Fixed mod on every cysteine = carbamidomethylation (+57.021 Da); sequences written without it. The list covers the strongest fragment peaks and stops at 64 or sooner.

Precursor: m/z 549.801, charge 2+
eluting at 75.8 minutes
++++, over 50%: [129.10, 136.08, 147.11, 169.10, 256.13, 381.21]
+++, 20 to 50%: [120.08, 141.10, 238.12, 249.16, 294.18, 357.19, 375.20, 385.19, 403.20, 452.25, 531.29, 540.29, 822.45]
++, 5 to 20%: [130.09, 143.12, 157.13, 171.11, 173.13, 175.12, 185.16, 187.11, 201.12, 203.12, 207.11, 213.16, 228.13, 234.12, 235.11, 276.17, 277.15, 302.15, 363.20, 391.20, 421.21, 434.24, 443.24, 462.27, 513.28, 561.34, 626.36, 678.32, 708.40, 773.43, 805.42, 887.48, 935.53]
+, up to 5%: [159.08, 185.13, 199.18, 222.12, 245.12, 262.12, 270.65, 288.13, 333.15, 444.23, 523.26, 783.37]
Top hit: YLNFVTVSR
Reliability: very strong, 99%
Calculated monoisotopic mass: 1097.5869 Da; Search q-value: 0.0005; Protein match: Tryptophan--tRNA ligase (trpS, Q1LRA0); Protein positions: 103-111; Species: Cupriavidus metallidurans; Termini: one end was not made by the enzyme
Labelled peaks: y1 = 175.12, y4 = 462.27, y5 = 561.34, y6 = 708.40, y7 = 822.45, y8 = 935.53, b2 = 277.15, b3 = 391.20, y2-NH3 = 245.12, y7-NH3 = 805.42, a2 = 249.16, a3 = 363.20, int(LNF) = 375.20, imm F = 120.08, imm Y = 136.08

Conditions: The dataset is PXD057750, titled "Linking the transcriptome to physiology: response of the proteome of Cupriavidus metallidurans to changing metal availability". The biological material was derived from Cupriavidus metallidurans CH34. Sample details: medium: Tris-buffered mineral salt medium with sodium gluconate. For digestion, trypsin was used. The instrument was Orbitrap Exploris 480, and the fragmentation method was HCD.